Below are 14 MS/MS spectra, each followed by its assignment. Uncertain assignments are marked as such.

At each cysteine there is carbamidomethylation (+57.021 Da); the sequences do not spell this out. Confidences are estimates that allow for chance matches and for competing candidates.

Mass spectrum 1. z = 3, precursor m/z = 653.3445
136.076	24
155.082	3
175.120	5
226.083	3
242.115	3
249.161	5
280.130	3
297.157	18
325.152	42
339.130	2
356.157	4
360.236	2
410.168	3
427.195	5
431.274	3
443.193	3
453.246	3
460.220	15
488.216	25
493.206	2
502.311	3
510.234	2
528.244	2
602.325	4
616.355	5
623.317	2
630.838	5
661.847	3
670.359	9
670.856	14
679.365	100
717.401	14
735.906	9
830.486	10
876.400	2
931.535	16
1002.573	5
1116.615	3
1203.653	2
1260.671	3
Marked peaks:
136.076 → imm(Y)
155.082 → int(PG)
175.120 → y1
226.083 → b2
242.115 → int(PGS)
297.157 → a3
325.152 → b3
356.157 → int(PGSN)
360.236 → y3
427.195 → int(PGSNA)
431.274 → y4
460.220 → a4
488.216 → b4
502.311 → y5
528.244 → int(PGSNAT)
602.325 → y12^2
616.355 → y6
630.838 → y13^2
670.359 → y14-H2O^2
670.856 → y14-NH3^2
679.365 → y14^2
717.401 → y7
735.906 → y15^2
830.486 → y8
931.535 → y9
1002.573 → y10
1116.615 → y11
1203.653 → y12
1260.671 → y13
Matches:
- (-17.03)-QNVYIPGSNATLTNAAGKR (almost certain, 99%)
Mass error: +5.1 ppm

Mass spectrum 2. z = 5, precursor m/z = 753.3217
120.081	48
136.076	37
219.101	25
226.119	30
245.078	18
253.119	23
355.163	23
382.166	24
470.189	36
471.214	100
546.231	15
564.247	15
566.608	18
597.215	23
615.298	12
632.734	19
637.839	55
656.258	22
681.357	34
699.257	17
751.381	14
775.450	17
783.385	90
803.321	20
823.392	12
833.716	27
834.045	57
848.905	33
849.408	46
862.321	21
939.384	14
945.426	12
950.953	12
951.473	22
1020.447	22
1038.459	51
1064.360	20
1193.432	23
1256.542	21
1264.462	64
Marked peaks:
120.081 → imm(F)
136.076 → imm(Y)
226.119 → int(PQ)
245.078 → int(DE)
355.163 → int(PQE)
470.189 → int(PQED)
597.215 → b10^2
615.298 → y5
632.734 → b11^2
637.839 → y11^2
656.258 → int(PQEDEG)
681.357 → y12^2
699.257 → b6
751.381 → y14-CH4SO^2
783.385 → y14^2
823.392 → y7
833.716 → y22^3
834.045 → y22^3 M+1
848.905 → y15^2
849.408 → y15^2 M+1
862.321 → b7
950.953 → y17^2
1193.432 → b10
1264.462 → b11
Matches:
- SSEEHEYSDEAPQEDEGFMGM(+15.99)SPLLQAHHAMEK (highly likely, 85%)
Mass error: +4.4 ppm

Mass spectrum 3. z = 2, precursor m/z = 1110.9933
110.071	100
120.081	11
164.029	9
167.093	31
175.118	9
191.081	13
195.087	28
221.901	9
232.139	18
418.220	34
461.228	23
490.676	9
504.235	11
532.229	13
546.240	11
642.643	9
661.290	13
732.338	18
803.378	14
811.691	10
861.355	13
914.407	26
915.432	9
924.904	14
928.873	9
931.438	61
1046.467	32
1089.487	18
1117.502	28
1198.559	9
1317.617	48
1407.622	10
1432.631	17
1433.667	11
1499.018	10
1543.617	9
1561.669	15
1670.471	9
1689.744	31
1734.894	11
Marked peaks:
110.071 → imm(H)
120.081 → imm(F)
167.093 → int(GH-CO)
175.118 → y1
191.081 → b1
195.087 → int(GH)
232.139 → y2
418.220 → y3
504.235 → a4
532.229 → b4
732.338 → y6
803.378 → y7
914.407 → y8-NH3
931.438 → y8
1046.467 → y9
1117.502 → y10
1317.617 → y12
1432.631 → y13
1561.669 → y14
1689.744 → y16
Matches:
- (+43.01)-FFGHGAEDSLADQAANEWGR (almost certain, 99%)
Mass error: +4.5 ppm

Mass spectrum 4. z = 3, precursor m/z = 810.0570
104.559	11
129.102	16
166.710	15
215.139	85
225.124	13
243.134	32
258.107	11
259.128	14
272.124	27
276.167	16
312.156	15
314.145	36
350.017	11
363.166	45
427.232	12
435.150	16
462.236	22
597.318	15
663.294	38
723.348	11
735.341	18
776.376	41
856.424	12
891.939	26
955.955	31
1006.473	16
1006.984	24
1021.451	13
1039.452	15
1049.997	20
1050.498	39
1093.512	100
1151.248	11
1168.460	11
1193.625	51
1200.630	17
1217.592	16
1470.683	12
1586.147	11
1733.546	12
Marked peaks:
215.139 → a2
225.124 → b2-H2O
243.134 → b2
258.107 → int(QE)
276.167 → y2
312.156 → b3-H2O
663.294 → y5
735.341 → y12^2
776.376 → y6
955.955 → y16^2
1006.473 → y17^2
1049.997 → y18^2
1050.498 → y18^2 M+1
1093.512 → y19^2
1217.592 → y10
Matches:
- ELSSTEAQLHDAQELLQ(+0.98)EETR (highly likely, 90%)
Mass error: +3.7 ppm

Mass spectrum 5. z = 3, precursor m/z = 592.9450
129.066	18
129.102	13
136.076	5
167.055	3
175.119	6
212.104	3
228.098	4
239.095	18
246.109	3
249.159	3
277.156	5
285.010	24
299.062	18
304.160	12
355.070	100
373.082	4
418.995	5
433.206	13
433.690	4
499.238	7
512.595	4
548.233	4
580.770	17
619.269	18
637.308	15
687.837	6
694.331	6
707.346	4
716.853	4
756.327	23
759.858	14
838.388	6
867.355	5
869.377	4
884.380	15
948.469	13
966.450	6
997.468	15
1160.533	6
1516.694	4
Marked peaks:
136.076 → imm(Y)
175.119 → y1
228.098 → int(SGT-H2O)
246.109 → int(SGT)
249.159 → int(IY-CO)
277.156 → int(IY)
304.160 → y2
433.206 → y3
433.690 → y7-H2O^2
499.238 → y8^2
548.233 → y4
580.770 → y9^2
619.269 → y5
637.308 → y10^2
687.837 → y11^2
707.346 → y12-H2O^2
756.327 → y6
759.858 → y13^2
867.355 → y7-NH3
884.380 → y7
997.468 → y8
1160.533 → y9
Matches:
- EQSGTIYLQHADEER selected as M+1 (highly likely, 90%)

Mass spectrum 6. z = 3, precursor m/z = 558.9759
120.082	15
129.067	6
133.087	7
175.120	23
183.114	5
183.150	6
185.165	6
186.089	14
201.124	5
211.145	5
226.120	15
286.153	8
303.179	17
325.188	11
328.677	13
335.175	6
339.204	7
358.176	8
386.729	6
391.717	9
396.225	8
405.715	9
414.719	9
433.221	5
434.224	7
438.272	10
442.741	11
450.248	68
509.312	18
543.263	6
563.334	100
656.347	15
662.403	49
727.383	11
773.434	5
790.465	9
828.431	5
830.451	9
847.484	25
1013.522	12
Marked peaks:
120.082 → imm(F)
175.120 → y1
183.150 → a2
186.089 → int(GQ)
211.145 → b2
226.120 → int(PQ)
286.153 → y2-NH3
303.179 → y2
325.188 → int(PQV)
339.204 → b3
358.176 → int(ATGQ)
396.225 → int(PQVA)
433.221 → y3-NH3
438.272 → b4
450.248 → y3
509.312 → b5
543.263 → int(PQVAM(+15.99))
563.334 → y4
656.347 → b6
662.403 → y5
727.383 → b7
773.434 → y6-NH3
790.465 → y6
828.431 → b8
830.451 → y7-NH3
847.484 → y7
1013.522 → b10
Matches:
- LPQVAM(+15.99)ATGQVLFQR (almost certain, 98%)
Mass error: +8.1 ppm

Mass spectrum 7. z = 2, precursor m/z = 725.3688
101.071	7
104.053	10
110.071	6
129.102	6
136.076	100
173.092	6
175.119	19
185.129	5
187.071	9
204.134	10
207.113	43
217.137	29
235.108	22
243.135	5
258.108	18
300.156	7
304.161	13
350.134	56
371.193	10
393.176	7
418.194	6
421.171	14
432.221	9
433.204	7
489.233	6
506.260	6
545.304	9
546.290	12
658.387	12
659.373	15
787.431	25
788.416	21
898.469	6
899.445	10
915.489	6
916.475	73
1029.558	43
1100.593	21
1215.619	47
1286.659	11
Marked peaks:
101.071 → imm(Q)
136.076 → imm(Y)
175.119 → y1
185.129 → int(AL)
187.071 → int(AD)
207.113 → a2
235.108 → b2
243.135 → int(EI)
258.108 → int(QE)
300.156 → int(DAL)
304.161 → y2
350.134 → b3
371.193 → int(LQE)
393.176 → a4
421.171 → b4
433.204 → y3
546.290 → y4
659.373 → y5
788.416 → y6
898.469 → y7-H2O
899.445 → y7-NH3
916.475 → y7
1029.558 → y8
1100.593 → y9
1215.619 → y10
1286.659 → y11
Matches:
- YADALQEIIQ(+0.98)ER (more likely than not, 70%)
- YADALQ(+0.98)EIIQER (less likely, 30%)

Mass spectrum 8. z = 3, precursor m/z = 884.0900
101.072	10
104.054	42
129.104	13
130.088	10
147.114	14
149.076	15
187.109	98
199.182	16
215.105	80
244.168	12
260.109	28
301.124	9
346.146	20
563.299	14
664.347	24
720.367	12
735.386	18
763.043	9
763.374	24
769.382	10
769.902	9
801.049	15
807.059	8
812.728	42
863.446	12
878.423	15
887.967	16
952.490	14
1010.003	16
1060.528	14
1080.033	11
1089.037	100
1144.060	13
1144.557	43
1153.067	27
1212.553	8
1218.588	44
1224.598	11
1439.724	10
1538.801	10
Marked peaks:
101.072 → imm(Q)
104.054 → imm(M)
129.104 → y1-H2O
130.088 → y1-NH3
147.114 → y1
187.109 → a2
215.105 → b2
260.109 → int(MQ)
346.146 → b3
720.367 → y12^2
769.902 → y13^2
812.728 → y21^3
878.423 → prec-NH3^3
887.967 → y15^2
952.490 → y16^2
1010.003 → y17^2
1060.528 → y18^2
1080.033 → y19-H2O^2
1089.037 → y19^2
1144.060 → y20-H2O^2
1144.557 → y20-NH3^2
1153.067 → y20^2
1218.588 → y21^2
1439.724 → y12
1538.801 → y13
Matches:
- DVMQGTDEHVVCKVQHPN(+0.98)GNKEK (about even, 55%)
- DVMQGTDEHVVCKVQ(+0.98)HPNGNKEK (less likely, 25%)
- DVMQGTDEHVVCKVQHPNGN(+0.98)KEK (less likely, 10%)

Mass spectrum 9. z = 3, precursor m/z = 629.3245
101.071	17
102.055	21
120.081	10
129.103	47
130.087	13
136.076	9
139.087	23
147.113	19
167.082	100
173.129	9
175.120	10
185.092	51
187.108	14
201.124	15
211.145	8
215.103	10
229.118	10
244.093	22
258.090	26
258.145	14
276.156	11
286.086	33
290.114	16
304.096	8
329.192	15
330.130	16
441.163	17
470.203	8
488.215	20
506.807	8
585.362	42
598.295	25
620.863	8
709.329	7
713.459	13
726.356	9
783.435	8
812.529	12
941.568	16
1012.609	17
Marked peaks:
101.071 → imm(Q)
102.055 → imm(E)
129.103 → y1-H2O
130.087 → y1-NH3
147.113 → y1
258.145 → y2-H2O
276.156 → y2
286.086 → b2-H2O
304.096 → b2
330.130 → int(DVD)
506.807 → y9^2
585.362 → y5
620.863 → y11^2
713.459 → y6
812.529 → y7
941.568 → y8
1012.609 → y9
Matches:
- (+43.01)-EMQDVDLAEVKPLVEK (almost certain, 99%)
Mass error: +0.7 ppm

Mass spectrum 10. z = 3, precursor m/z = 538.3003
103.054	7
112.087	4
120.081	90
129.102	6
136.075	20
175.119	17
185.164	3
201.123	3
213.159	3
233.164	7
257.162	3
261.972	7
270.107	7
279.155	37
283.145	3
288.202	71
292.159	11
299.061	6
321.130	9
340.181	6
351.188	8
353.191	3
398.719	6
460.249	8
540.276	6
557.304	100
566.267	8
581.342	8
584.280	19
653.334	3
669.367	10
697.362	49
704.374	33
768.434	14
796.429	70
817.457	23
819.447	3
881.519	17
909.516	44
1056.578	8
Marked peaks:
112.087 → imm(R-NH3)
120.081 → imm(F)
175.119 → y1
185.164 → int(LV-CO)
213.159 → int(LV)
270.107 → int(PGD)
279.155 → y5^2
288.202 → y2
340.181 → b6-H2O^2
398.719 → b7^2
460.249 → y4
540.276 → y5-NH3
557.304 → y5
566.267 → b5-H2O
584.280 → b5
669.367 → a6
697.362 → b6
704.374 → y6
768.434 → a7
796.429 → b7
817.457 → y7
881.519 → a8
909.516 → b8
1056.578 → b9
Matches:
- (-17.03)-QRQSTLVLFPGDLR (almost certain, 99%)
Mass error: +3.6 ppm

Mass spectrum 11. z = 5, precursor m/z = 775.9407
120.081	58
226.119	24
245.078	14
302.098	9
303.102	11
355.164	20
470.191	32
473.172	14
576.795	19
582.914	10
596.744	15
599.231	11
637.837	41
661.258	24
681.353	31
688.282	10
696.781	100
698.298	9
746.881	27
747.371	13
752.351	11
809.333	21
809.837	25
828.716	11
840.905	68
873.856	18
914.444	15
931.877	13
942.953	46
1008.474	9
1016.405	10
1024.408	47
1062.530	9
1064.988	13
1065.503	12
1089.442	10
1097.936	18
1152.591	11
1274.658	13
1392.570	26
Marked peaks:
120.081 → imm(F)
226.119 → int(PQ)
245.078 → int(DE)
302.098 → int(DEG)
355.164 → int(PQE)
470.191 → int(PQED)
582.914 → b15^3
596.744 → b10^2
599.231 → int(PQEDE)
637.837 → y11^2
661.258 → b11^2
681.353 → y12^2
696.781 → b12^2
698.298 → b6
746.881 → y13^2
752.351 → y6
809.333 → b14^2
809.837 → b14^2 M+1
840.905 → y15^2
873.856 → b15^2
914.444 → y16^2
942.953 → y17^2
1024.408 → b18^2
1064.988 → y19^2
1089.442 → b19-NH3^2
1097.936 → b19^2
1274.658 → y11
1392.570 → b12
Matches:
- KSSEEHEYSDEAPQEDEGFMGMSPLLQAHHAMEK selected as M+1 (highly likely, 90%)

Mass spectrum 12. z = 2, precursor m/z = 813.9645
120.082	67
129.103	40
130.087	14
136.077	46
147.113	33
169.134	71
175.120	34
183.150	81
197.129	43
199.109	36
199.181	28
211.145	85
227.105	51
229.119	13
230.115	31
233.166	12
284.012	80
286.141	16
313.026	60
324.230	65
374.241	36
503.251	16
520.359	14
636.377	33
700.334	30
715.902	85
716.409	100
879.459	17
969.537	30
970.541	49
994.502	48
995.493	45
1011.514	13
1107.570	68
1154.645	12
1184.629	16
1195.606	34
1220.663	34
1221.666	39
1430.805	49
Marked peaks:
129.103 → y1-H2O
130.087 → y1-NH3
136.077 → imm(Y)
147.113 → y1
169.134 → a2
197.129 → b2
324.230 → int(PLL)
374.241 → y3
520.359 → b5
636.377 → y5
715.902 → y12^2
716.409 → y12^2 M+1
879.459 → y7
994.502 → y8
1107.570 → y9
1220.663 → y10
1221.666 → y10 M+1
1430.805 → y12
Matches:
- PVPLLLDQDYVNLK (almost certain, 99%)
Mass error: +7.1 ppm

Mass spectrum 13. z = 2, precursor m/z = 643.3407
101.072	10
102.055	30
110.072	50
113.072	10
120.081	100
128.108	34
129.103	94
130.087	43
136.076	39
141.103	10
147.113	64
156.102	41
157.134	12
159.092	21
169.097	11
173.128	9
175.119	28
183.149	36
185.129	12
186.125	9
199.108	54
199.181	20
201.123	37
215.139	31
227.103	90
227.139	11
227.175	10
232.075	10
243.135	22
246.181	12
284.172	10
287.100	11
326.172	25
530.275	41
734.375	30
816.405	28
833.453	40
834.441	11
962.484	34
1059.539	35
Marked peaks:
102.055 → imm(E)
128.108 → a1
129.103 → y1-H2O
130.087 → y1-NH3
147.113 → y1
156.102 → b1
227.139 → b2
246.181 → y2
326.172 → int(PEV)
530.275 → y9^2
734.375 → y6
962.484 → y8
1059.539 → y9
Matches:
- (+42.01)-LAPEVMEDLVK (almost certain, 99%)
Mass error: +2.6 ppm

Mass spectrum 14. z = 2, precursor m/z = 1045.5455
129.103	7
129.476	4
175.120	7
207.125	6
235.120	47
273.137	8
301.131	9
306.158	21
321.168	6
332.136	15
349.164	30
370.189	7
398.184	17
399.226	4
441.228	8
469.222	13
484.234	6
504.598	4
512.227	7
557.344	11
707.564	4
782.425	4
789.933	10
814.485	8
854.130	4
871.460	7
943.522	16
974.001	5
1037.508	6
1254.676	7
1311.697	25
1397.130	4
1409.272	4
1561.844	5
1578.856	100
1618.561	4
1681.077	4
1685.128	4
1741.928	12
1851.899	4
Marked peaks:
175.120 → y1
207.125 → int(PH-CO)
235.120 → int(PH)
273.137 → int(HY-CO)
301.131 → int(HY)
321.168 → a3
349.164 → b3
398.184 → int(PHY)
484.234 → a4
512.227 → b4
557.344 → y5
789.933 → y16^2
814.485 → y8
871.460 → y17^2
943.522 → y9
1254.676 → y12
1311.697 → y13
1561.844 → y16-NH3
1578.856 → y16
1741.928 → y17
Matches:
- (+43.01)-APHYPGIGPVDESGIPTAIR (highly likely, 90%)
Mass error: +8.2 ppm

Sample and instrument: organism=Homo sapiens. The proteins underwent trypsin digestion. Acquired with HCD fragmentation.